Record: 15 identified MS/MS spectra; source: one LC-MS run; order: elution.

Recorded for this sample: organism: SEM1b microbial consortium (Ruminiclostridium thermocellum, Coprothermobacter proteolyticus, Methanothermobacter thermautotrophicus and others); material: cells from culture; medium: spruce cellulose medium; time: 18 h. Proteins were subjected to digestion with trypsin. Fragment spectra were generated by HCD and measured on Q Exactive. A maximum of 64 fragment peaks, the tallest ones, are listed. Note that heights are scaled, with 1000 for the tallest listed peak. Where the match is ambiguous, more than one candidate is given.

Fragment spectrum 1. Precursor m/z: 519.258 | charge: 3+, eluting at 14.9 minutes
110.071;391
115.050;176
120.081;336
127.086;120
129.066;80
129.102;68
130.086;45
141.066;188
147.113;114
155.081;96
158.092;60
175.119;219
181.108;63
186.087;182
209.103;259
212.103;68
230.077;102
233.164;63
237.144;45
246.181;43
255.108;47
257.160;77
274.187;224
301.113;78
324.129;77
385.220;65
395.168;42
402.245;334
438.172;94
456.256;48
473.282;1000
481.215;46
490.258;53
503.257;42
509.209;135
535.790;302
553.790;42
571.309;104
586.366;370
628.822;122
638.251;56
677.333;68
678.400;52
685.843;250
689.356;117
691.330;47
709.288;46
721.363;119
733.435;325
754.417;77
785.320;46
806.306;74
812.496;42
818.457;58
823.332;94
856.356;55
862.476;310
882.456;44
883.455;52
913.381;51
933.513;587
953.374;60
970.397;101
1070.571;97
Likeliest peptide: GGANDAHAEFLAQVR
Est. probability: 0.99
Peak annotations: 110.071: immonium H | 115.050: b2 | 120.081: immonium F | 129.066: int GA | 158.092: a3 | 175.119: y1 | 181.108: int AH-CO | 186.087: b3 | 209.103: int AH | 230.077: int ND | 237.144: y4^2+ | 257.160: y2-NH3 | 274.187: y2 | 301.113: int AND | 324.129: int DAH | 385.220: y3-NH3 | 395.168: int DAHA | 402.245: y3 | 438.172: int NDAH | 456.256: y4-NH3 | 473.282: y4 | 535.790: y9^2+ | 571.309: y10^2+ | 586.366: y5 | 628.822: y11^2+ | 677.333: y12-NH3^2+ | 685.843: y12^2+ | 691.330: b14^2+ | 721.363: y13^2+ | 733.435: y6 | 806.306: b9-NH3 | 823.332: b9 | 862.476: y7 | 933.513: y8 | 953.374: b10-NH3 | 970.397: b10 | 1070.571: y9

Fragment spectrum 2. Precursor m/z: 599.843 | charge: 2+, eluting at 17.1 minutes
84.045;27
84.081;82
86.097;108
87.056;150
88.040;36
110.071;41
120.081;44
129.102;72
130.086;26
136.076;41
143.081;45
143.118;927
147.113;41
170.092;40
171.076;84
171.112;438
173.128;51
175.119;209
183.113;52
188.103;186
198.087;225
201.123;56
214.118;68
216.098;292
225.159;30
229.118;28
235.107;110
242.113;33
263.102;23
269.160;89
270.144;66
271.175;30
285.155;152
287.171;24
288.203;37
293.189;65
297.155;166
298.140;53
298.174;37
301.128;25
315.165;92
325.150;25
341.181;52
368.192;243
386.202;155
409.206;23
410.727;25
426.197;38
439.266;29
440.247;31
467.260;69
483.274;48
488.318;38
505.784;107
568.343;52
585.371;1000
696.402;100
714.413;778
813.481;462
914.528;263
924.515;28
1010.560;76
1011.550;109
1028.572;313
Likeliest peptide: AVNTVEPSLIR
Est. probability: 0.99
Peak annotations: 84.045: immonium E-H2O | 86.097: immonium L/I | 87.056: immonium N | 143.118: a2 | 171.112: b2 | 173.128: int TV-CO | 175.119: y1 | 183.113: int TV-H2O | 188.103: int NT-CO | 198.087: int NT-H2O | 201.123: int TV | 214.118: int VN | 216.098: int NT | 229.118: int VE | 271.175: y2-NH3 | 285.155: b3 | 288.203: y2 | 293.189: y5^2+ | 297.155: int VNT-H2O | 298.174: int PSL | 315.165: int VNT | 368.192: b4-H2O | 386.202: b4 | 467.260: b5-H2O | 488.318: y4 | 505.784: y9-H2O^2+ | 568.343: y5-NH3 | 585.371: y5 | 696.402: y6-H2O | 714.413: y6 | 813.481: y7 | 914.528: y8 | 1010.560: y9-H2O | 1011.550: y9-NH3 | 1028.572: y9

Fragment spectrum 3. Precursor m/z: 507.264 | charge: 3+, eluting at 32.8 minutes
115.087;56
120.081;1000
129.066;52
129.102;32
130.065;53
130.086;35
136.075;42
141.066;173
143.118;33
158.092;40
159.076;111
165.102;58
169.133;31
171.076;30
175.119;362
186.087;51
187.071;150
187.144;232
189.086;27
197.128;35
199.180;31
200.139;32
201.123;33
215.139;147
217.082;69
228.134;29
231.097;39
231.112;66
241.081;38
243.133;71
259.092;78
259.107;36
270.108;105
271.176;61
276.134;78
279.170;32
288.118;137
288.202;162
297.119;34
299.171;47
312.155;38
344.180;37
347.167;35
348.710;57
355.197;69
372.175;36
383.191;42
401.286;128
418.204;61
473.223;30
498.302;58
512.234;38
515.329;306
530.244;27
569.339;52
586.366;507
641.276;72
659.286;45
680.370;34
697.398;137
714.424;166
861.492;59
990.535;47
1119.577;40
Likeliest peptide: ADTLEEFQANLIR
Est. probability: 0.99
Peak annotations: 120.081: immonium F | 158.092: y1-NH3 | 159.076: a2 | 175.119: y1 | 186.087: int AN | 187.071: b2 | 187.144: int TL-CO | 189.086: int DT-CO | 197.128: int TL-H2O | 200.139: int NL-CO | 215.139: int TL | 217.082: int DT | 228.134: int NL | 231.097: int EE-CO | 241.081: int EE-H2O | 243.133: int LE | 259.092: int EE | 270.108: b3-H2O | 271.176: y2-NH3 | 276.134: int FQ | 288.118: b3 | 288.202: y2 | 299.171: int ANL | 344.180: int TLE | 372.175: int LEE | 383.191: b4-H2O | 401.286: y3 | 473.223: int TLEE | 498.302: y4-NH3 | 512.234: b5-H2O | 515.329: y4 | 530.244: b5 | 569.339: y5-NH3 | 586.366: y5 | 641.276: b6-H2O | 659.286: b6 | 697.398: y6-NH3 | 714.424: y6 | 861.492: y7 | 990.535: y8 | 1119.577: y9

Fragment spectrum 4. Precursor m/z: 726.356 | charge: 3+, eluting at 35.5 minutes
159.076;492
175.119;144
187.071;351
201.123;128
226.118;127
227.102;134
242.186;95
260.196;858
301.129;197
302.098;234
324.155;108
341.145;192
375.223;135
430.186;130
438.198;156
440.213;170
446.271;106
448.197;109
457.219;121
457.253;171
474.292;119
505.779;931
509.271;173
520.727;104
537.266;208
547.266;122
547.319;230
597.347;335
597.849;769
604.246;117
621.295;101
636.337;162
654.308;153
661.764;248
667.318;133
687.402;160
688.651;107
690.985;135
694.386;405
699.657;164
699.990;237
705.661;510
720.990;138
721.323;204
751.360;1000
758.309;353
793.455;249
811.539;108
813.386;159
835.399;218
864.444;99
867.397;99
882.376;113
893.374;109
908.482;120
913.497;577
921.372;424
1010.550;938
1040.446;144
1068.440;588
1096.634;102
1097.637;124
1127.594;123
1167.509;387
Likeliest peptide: DADYGVHYFVPPENVVDLK
Est. probability: 0.99
Peak annotations: 159.076: a2 | 187.071: b2 | 227.102: int PE | 242.186: y2-H2O | 260.196: y2 | 301.129: int HY | 302.098: b3 | 324.155: int PPE | 341.145: int PEN | 375.223: y3 | 438.198: int PPEN | 440.213: int PENV | 448.197: int HYF | 457.219: int YGVH | 457.253: y8^2+ | 474.292: y4 | 505.779: y9^2+ | 537.266: int PPENV | 547.266: int VHYF | 636.337: int PPENVV | 654.308: int PENVVD | 687.402: y6 | 758.309: b7 | 893.374: a8 | 913.497: y8 | 921.372: b8 | 1010.550: y9 | 1040.446: a9 | 1068.440: b9 | 1167.509: b10

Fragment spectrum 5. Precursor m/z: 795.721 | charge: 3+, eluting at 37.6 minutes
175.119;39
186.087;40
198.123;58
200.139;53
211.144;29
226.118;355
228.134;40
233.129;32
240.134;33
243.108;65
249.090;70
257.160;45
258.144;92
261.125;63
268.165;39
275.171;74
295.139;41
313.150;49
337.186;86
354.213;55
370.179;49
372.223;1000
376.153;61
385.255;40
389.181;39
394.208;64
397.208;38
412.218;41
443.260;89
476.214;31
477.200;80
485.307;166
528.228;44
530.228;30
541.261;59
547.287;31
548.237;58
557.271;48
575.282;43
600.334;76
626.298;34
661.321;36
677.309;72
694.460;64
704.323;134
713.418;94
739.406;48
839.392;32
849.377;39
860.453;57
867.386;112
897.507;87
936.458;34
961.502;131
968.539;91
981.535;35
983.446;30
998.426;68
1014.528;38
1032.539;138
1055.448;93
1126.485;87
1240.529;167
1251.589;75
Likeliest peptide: YPQSVEYMGANIATM[Oxidation]LDIPQK
Est. probability: 0.98
Peak annotations: 186.087: int AN | 198.123: int PQ-CO | 200.139: int NI-CO | 211.144: int IP | 226.118: int PQ | 228.134: int NI | 233.129: a2 | 243.108: int GAN | 249.090: int TM[Oxidation] | 257.160: y2-H2O | 258.144: y2-NH3 | 261.125: b2 | 275.171: y2 | 295.139: int PQS-H2O | 313.150: int PQS | 354.213: y3-H2O | 372.223: y3 | 376.153: int M[Oxidation]LD | 389.181: b3 | 412.218: int PQSV | 476.214: b4 | 477.200: int TM[Oxidation]LD | 485.307: y4 | 541.261: int PQSVE | 547.287: a5 | 557.271: b5-H2O | 575.282: b5 | 600.334: y5 | 704.323: b6 | 713.418: y6 | 839.392: a7 | 849.377: b7-H2O | 860.453: y7 | 867.386: b7 | 897.507: y8-CH4SO | 961.502: y8 | 968.539: y9-CH4SO | 998.426: b8 | 1014.528: y9-H2O | 1032.539: y9 | 1055.448: b9 | 1126.485: b10 | 1240.529: b11

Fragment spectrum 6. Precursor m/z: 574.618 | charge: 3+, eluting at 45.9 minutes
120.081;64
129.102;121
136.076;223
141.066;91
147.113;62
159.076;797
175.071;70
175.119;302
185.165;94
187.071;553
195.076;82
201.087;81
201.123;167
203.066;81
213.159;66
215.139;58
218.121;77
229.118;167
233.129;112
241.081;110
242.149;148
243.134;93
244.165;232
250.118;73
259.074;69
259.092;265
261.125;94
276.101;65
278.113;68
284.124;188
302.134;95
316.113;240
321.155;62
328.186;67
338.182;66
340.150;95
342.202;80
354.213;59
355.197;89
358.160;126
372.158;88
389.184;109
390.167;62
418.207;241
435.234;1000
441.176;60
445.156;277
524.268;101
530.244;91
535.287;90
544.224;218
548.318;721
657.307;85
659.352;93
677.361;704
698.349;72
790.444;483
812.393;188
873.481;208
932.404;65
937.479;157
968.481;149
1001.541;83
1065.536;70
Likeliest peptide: DAEEVLQM[Oxidation]LEIPYR
Est. probability: 0.99
Peak annotations: 136.076: immonium Y | 159.076: a2 | 175.119: y1 | 185.165: int VL-CO | 187.071: b2 | 201.087: int AE | 201.123: int EV-CO | 213.159: int VL | 215.139: int LE-CO | 218.121: y3^2+ | 229.118: int EV | 233.129: int M[Oxidation]L-CO | 241.081: int EE-H2O | 242.149: int LQ | 243.134: int LE | 259.092: int EE | 261.125: int M[Oxidation]L | 276.101: int QM[Oxidation] | 316.113: b3 | 321.155: y2-NH3 | 338.182: y2 | 340.150: int EEV-H2O | 342.202: int EVL | 358.160: int EEV | 372.158: int M[Oxidation]LE-H2O | 389.184: int LQM[Oxidation] | 390.167: int M[Oxidation]LE | 418.207: y3-NH3 | 435.234: y3 | 445.156: b4 | 524.268: y8-H2O^2+ | 544.224: b5 | 548.318: y4 | 657.307: b6 | 659.352: y5-H2O | 677.361: y5 | 790.444: y6 | 873.481: y7-CH4SO | 932.404: b8 | 937.479: y7 | 1001.541: y8-CH4SO | 1065.536: y8

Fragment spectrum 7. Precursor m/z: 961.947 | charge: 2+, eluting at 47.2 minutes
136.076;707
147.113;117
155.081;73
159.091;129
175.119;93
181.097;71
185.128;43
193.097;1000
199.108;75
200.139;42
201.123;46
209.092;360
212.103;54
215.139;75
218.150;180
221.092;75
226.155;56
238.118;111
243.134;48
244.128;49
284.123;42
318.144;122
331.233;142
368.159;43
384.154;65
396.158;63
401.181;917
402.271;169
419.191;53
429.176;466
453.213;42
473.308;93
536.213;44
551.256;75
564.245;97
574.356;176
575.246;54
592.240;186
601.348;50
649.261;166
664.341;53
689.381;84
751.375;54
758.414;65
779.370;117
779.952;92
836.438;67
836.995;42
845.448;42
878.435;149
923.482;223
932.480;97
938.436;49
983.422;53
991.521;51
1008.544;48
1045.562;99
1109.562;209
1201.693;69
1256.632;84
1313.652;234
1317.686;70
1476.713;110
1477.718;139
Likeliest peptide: EPGYYGFWSFDTAALAK
Est. probability: 0.99
Peak annotations: 136.076: immonium Y | 147.113: y1 | 155.081: int PG | 159.091: immonium W | 185.128: int AL | 193.097: int GY-CO | 199.108: a2 | 200.139: y2-H2O | 201.123: y2-NH3 | 209.092: b2-H2O | 218.150: y2 | 221.092: int GY | 244.128: int TAA | 284.123: b3 | 318.144: int PGY | 331.233: y3 | 368.159: int YGF | 384.154: int GYY | 402.271: y4 | 429.176: b4-H2O | 473.308: y5 | 536.213: int WSFD | 574.356: y6 | 592.240: b5-H2O | 649.261: b6-H2O | 689.381: y7 | 923.482: y9 | 1109.562: y10 | 1256.632: y11 | 1313.652: y12 | 1476.713: y13 | 1477.718: y13 iso1

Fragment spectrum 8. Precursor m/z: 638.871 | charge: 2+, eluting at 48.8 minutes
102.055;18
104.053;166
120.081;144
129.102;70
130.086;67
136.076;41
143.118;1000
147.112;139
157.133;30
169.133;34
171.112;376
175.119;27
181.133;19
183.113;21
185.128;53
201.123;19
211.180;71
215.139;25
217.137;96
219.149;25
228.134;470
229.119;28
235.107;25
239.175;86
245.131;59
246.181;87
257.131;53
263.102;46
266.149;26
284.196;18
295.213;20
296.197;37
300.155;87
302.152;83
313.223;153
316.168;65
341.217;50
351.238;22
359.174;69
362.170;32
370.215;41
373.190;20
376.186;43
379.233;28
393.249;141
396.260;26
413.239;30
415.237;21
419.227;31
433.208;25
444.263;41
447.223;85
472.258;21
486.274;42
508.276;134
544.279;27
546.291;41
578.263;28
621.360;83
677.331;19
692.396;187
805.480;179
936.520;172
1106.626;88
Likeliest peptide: GIGLMLAIDFVK
Est. probability: 0.99
Peak annotations: 104.053: immonium M | 120.081: immonium F | 129.102: y1-H2O | 130.086: y1-NH3 | 143.118: a2 | 147.112: y1 | 157.133: int LA-CO | 171.112: b2 | 185.128: int LA | 201.123: int ID-CO | 217.137: int LM-CO | 228.134: b3 | 229.119: int ID | 235.107: int DF-CO | 245.131: int LM | 246.181: y2 | 263.102: int DF | 284.196: int IGL | 300.155: int AID | 302.152: int GLM | 313.223: a4 | 316.168: int MLA | 341.217: b4 | 362.170: int DFV | 376.186: int IDF | 393.249: y3 | 413.239: int LAID | 415.237: int IGLM | 444.263: a5 | 447.223: int AIDF | 472.258: b5 | 508.276: y4 | 621.360: y5 | 692.396: y6 | 805.480: y7 | 936.520: y8 | 1106.626: y10

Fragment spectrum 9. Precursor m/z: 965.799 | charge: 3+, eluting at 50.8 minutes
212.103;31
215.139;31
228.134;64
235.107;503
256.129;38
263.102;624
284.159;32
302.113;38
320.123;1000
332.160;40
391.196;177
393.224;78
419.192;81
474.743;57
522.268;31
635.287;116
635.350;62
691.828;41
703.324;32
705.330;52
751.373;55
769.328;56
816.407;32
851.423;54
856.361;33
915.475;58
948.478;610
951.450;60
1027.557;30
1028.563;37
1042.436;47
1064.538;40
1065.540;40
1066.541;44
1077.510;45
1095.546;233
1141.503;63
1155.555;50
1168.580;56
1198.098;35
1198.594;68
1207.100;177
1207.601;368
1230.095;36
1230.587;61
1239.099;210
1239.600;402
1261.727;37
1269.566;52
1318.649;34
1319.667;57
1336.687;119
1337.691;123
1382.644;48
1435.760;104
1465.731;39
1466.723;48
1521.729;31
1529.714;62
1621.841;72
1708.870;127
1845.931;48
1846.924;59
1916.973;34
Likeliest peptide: DFGVPASGTM[Oxidation]AHSWVQLFPSELEAFR
Est. probability: 0.99
Peak annotations: 228.134: int VQ | 235.107: a2 | 256.129: int PAS | 263.102: b2 | 302.113: b3-H2O | 320.123: b3 | 332.160: int FPS | 391.196: a4 | 393.224: y3 | 419.192: b4 | 474.743: y8^2+ | 522.268: y4 | 635.350: y5 | 851.423: y7 | 948.478: y8 | 1095.546: y9 | 1207.100: y22-CH4SO^2+ | 1207.601: y22-CH4SO^2+ iso1 | 1230.095: y22-H2O^2+ | 1230.587: y22-NH3^2+ | 1239.099: y22^2+ | 1239.600: y22^2+ iso1 | 1319.667: y11-NH3 | 1336.687: y11 | 1337.691: y11 iso1 | 1435.760: y12 | 1621.841: y13 | 1708.870: y14 | 1845.931: y15 | 1846.924: y15 iso1 | 1916.973: y16

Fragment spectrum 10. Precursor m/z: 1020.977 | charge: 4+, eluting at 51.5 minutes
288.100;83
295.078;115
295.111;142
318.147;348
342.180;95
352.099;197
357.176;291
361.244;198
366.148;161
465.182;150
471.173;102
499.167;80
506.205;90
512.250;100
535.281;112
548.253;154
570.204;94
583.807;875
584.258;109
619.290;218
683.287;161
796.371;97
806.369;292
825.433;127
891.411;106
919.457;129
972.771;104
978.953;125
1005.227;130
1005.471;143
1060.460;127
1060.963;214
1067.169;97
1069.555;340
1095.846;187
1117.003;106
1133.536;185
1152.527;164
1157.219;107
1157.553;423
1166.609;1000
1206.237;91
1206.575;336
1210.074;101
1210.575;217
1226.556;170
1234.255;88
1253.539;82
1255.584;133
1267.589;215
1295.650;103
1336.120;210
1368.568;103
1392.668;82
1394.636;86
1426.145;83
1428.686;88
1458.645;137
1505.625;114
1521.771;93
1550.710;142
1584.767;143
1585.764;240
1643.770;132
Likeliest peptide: IGM[Oxidation]M[Oxidation]FALSVDEALHDNFSDRDELFEPPFSTFEITK
Est. probability: 0.90
Peak annotations: 295.078: int M[Oxidation]M[Oxidation] | 295.111: int M[Oxidation]F | 318.147: b3 | 342.180: int PPF | 352.099: int GM[Oxidation]M[Oxidation] | 361.244: y3 | 366.148: int M[Oxidation]FA | 465.182: b4 | 499.167: int GM[Oxidation]M[Oxidation]F | 535.281: y9^2+ | 548.253: b5-CH4SO | 583.807: y10^2+ | 619.290: b6-CH4SO | 683.287: b6 | 796.371: b7 | 825.433: y7 | 1069.555: y9 | 1095.846: y28^3+ | 1133.536: y29^3+ | 1157.219: y30^3+ | 1157.553: y30^3+ iso1 | 1166.609: y10 | 1206.237: y31^3+ | 1206.575: y31^3+ iso1 | 1210.074: y20^2+ | 1210.575: y20^2+ iso1 | 1267.589: y21^2+ | 1295.650: y11 | 1336.120: y22^2+ | 1392.668: y23^2+

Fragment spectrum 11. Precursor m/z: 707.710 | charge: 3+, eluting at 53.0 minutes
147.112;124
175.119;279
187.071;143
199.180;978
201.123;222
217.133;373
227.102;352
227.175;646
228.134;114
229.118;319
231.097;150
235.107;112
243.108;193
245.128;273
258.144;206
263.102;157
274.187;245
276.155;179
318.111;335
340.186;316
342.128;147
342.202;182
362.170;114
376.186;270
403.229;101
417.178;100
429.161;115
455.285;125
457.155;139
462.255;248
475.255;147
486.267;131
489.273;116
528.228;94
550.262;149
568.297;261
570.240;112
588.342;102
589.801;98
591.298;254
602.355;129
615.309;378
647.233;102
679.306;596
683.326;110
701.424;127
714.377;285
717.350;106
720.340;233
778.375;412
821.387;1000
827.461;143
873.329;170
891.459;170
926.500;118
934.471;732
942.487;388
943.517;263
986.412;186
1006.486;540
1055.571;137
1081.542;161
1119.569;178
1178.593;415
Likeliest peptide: LLLDFVQNPFITEESVEK
Est. probability: 0.99
Peak annotations: 147.112: y1 | 199.180: a2 | 227.175: b2 | 258.144: y2-H2O | 276.155: y2 | 342.202: int LLD | 362.170: int DFV | 376.186: int LDF | 455.285: b4 | 462.255: y4 | 475.255: int LDFV | 489.273: int LLDF | 589.801: y10^2+ | 591.298: y5 | 602.355: b5 | 701.424: b6 | 720.340: y6 | 821.387: y7 | 926.500: b8-NH3 | 934.471: y8 | 943.517: b8 | 1081.542: y9 | 1178.593: y10

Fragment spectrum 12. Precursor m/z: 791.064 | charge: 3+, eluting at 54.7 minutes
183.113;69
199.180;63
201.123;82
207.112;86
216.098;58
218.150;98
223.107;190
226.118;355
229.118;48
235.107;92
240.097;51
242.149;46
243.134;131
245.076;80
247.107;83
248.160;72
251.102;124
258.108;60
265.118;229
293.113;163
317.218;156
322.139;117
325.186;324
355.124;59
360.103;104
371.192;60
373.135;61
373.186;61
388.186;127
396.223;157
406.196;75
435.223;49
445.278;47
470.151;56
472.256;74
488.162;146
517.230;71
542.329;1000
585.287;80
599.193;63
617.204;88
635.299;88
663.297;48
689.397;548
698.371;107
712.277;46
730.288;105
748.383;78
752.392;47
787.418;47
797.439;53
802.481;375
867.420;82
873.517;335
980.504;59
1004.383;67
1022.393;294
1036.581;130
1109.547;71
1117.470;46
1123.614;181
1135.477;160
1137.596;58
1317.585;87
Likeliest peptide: EYLEQDEDVLTYALFPQVAK
Est. probability: 0.95
Peak annotations: 201.123: y2-NH3 | 207.112: int YA-CO | 218.150: y2 | 226.118: int PQ | 235.107: int YA | 240.097: int EQ-H2O | 243.134: int LE | 245.076: int DE | 258.108: int EQ | 265.118: a2 | 293.113: b2 | 317.218: y3 | 325.186: int PQV | 355.124: int EQD-H2O | 360.103: int DED | 371.192: int LEQ | 373.135: int EQD | 373.186: int FPQ | 388.186: b3-H2O | 396.223: int PQVA | 406.196: b3 | 445.278: y4 | 472.256: int FPQV | 488.162: int QDED | 517.230: b4-H2O | 542.329: y5 | 635.299: a5 | 663.297: b5 | 689.397: y6 | 802.481: y7 | 873.517: y8 | 1004.383: b8-H2O | 1022.393: b8 | 1036.581: y9 | 1317.585: b11-H2O

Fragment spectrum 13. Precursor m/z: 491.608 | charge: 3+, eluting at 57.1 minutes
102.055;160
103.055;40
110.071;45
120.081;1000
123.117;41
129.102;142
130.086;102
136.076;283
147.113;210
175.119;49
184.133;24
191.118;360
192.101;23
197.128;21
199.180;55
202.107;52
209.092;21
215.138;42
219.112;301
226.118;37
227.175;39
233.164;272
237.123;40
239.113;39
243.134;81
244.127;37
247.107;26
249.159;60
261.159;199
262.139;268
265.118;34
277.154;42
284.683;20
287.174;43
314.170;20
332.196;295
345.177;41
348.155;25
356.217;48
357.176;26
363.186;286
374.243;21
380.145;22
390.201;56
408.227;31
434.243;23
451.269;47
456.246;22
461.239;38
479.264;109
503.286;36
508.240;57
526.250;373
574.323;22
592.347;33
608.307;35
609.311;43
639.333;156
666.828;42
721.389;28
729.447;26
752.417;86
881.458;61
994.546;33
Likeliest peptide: AFLFIELLYTDK
Est. probability: 0.99
Peak annotations: 102.055: immonium E | 120.081: immonium F | 129.102: y1-H2O | 130.086: y1-NH3 | 136.076: immonium Y | 147.113: y1 | 191.118: a2 | 199.180: int LL-CO | 215.138: int IE-CO | 219.112: b2 | 227.175: int LL | 233.164: int FL-CO | 237.123: int YT-CO | 243.134: int IE | 244.127: y2-H2O | 247.107: int YT-H2O | 249.159: int LY-CO | 261.159: int FL | 262.139: y2 | 265.118: int YT | 277.154: int LY | 332.196: b3 | 345.177: y3-H2O | 356.217: int IEL | 363.186: y3 | 374.243: int LFI | 380.145: int YTD | 390.201: int FIE | 408.227: int FLF | 451.269: a4 | 479.264: b4 | 503.286: int LFIE | 508.240: y4-H2O | 526.250: y4 | 592.347: b5 | 639.333: y5 | 721.389: b6 | 752.417: y6 | 881.458: y7 | 994.546: y8

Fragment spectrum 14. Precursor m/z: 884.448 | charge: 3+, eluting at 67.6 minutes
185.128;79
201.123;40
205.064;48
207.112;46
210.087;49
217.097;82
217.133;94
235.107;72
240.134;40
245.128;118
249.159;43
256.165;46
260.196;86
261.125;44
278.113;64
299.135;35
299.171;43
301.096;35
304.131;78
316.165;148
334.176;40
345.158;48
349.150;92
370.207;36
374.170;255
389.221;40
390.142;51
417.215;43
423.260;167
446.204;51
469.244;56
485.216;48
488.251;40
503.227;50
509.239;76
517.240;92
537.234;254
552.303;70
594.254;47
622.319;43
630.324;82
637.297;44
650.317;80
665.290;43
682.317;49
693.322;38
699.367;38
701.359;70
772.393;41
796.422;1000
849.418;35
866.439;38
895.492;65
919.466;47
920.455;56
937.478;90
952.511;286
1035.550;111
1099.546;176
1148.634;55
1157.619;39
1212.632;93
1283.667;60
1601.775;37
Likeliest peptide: FSVYNALAAIGTC[Carbamidomethyl]ALM[Oxidation]GVPFEYIK
Est. probability: 0.99
Peak annotations: 185.128: int AL | 205.064: int M[Oxidation]G | 207.112: a2 | 217.097: b2-H2O | 217.133: int PF-CO | 235.107: b2 | 245.128: int PF | 256.165: int ALA | 260.196: y2 | 261.125: int LM[Oxidation] | 278.113: int YN | 299.171: int NAL | 304.131: int M[Oxidation]GV | 316.165: b3-H2O | 334.176: b3 | 345.158: int C[Carbamidomethyl]AL | 349.150: int YNA | 370.207: int NALA | 374.170: int PFE | 390.142: int GTC[Carbamidomethyl]A | 417.215: int LM[Oxidation]GV | 423.260: y3 | 446.204: int TC[Carbamidomethyl]AL | 537.234: int PFEY | 552.303: y4 | 594.254: b5-NH3 | 650.317: int PFEYI | 665.290: b6-NH3 | 682.317: b6 | 699.367: y5 | 796.422: y6 | 849.418: b8-NH3 | 866.439: b8 | 895.492: y7 | 919.466: b9-H2O | 920.455: b9-NH3 | 937.478: b9 | 952.511: y8 | 1035.550: y9-CH4SO | 1099.546: y9 | 1148.634: y10-CH4SO | 1212.632: y10 | 1283.667: y11 | 1601.775: y14

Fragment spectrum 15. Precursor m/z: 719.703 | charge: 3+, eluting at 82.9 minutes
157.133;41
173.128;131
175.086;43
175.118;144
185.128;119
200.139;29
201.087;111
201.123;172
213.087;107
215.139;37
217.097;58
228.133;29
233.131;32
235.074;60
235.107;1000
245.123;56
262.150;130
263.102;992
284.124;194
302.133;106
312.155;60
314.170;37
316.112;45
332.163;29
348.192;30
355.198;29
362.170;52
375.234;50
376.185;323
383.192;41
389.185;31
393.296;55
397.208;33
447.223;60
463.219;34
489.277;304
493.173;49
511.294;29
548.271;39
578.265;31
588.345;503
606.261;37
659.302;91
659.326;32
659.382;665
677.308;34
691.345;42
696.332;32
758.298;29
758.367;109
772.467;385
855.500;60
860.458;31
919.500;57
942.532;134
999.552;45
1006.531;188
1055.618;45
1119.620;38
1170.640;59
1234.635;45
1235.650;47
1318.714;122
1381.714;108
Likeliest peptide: DFIAETVFDLSM[Oxidation]LAVNLSR
Est. probability: 0.99
Peak annotations: 157.133: int IA-CO | 173.128: int TV-CO | 175.118: y1 | 185.128: int IA | 200.139: int NL-CO | 201.087: int AE | 201.123: int TV | 228.133: int NL | 235.074: int SM[Oxidation] | 235.107: a2 | 245.123: y2-NH3 | 262.150: y2 | 263.102: b2 | 284.124: int AET-H2O | 302.133: int AET | 314.170: int IAE | 332.163: int M[Oxidation]LA | 348.192: a3 | 362.170: int VFD | 375.234: y3 | 376.185: b3 | 447.223: b4 | 463.219: int TVFD | 489.277: y4 | 588.345: y5 | 659.302: b6-H2O | 659.382: y6 | 677.308: b6 | 758.367: b7-H2O | 772.467: y7 | 855.500: y8-CH4SO | 919.500: y8 | 942.532: y9-CH4SO | 1006.531: y9 | 1055.618: y10-CH4SO | 1119.620: y10 | 1170.640: y11-CH4SO | 1234.635: y11 | 1381.714: y12